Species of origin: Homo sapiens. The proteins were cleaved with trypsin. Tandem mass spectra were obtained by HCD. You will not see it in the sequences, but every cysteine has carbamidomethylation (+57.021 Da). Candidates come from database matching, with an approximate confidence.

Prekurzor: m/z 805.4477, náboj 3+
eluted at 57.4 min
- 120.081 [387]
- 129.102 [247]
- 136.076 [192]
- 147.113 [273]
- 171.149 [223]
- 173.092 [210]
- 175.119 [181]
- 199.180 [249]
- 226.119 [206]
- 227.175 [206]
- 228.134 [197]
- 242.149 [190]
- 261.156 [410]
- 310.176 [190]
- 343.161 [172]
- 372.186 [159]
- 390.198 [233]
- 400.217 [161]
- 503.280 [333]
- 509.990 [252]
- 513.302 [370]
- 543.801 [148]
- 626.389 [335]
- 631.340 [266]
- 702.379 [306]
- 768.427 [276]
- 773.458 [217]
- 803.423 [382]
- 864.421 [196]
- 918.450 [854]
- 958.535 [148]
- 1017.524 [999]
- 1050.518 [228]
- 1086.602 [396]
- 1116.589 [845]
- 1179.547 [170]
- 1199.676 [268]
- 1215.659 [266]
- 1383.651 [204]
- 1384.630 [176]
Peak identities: {"y1": 147.113, "y2": 261.156, "y3": 390.198, "y4": 503.280, "y5": 631.340, "y6": 702.379, "y7": 803.423, "y8": 918.450, "y9": 1017.524, "y10": 1116.589, "y11": 1215.659, "b2": 173.092, "b4": 400.217, "b5": 513.302, "b6": 626.389, "b7": 773.458, "b9": 958.535, "b11": 1086.602, "b12": 1199.676, "y1-H2O": 129.102, "y3-H2O": 372.186, "int. LL-CO": 199.180, "int. LL": 227.175, "int. VQ": 228.134, "int. QL": 242.149, "immonium F": 120.081}
Suggested sequence: TAVQLLFGQAGLVVVDTAQIENK
Estimated probability: 0.99
Modifications: none | Formula: C108H180N28O34 | Precursor error: -0.2 ppm | Share of listed intensity explained: 76% | Bonds covered: 18 of 22 | Protein: Granule associated Rac and RHOG effector protein 1 (GARRE1, O15063) | Residues: 410-432 | Precursor neutral mass: 2413.321 Da | Order not fixed by the main ion series: T1-A2, V3-Q4, G8-Q9, A10-G11